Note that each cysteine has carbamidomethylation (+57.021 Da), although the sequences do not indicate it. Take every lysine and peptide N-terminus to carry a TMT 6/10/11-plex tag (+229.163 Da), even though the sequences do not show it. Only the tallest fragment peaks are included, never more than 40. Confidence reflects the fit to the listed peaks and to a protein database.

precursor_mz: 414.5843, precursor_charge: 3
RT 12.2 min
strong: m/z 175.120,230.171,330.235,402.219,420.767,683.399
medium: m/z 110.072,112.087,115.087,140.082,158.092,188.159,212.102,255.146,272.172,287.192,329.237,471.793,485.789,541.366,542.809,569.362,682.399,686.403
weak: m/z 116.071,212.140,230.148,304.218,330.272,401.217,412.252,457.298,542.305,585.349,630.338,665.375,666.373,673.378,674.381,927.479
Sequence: GDPNKPR
Posterior probability: 95%
Modified residues: only the fixed ones; Calculated monoisotopic mass: 1240.7294 Da; Cleavages seen: 4 of 6; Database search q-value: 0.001; From protein: High mobility group protein B2 (HMGB2, P26583); Location: 4-10; Order taken from the database: P3-K5
Annotation:
y1	175.120
y2	272.172
y5^2+	420.767
b1	287.192
b2	402.219
b5^2+	485.789
y1-17	158.092
y2-17	255.146
y5-17^2+	412.252
int. PN	212.102
int. PNK	569.362
imm R-17	112.087
cleaved tag	230.171

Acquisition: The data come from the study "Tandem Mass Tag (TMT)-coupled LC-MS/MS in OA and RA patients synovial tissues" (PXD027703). Taxon: Homo sapiens. Sample details: run type: fraction series; material: synovial tissue; mixed groups: rheumatoid arthritis pools and osteoarthritis pools; extract: high pH reversed-phase peptide fraction. Protease for the digest: trypsin. Fragmentation by HCD; spectra measured on Q Exactive.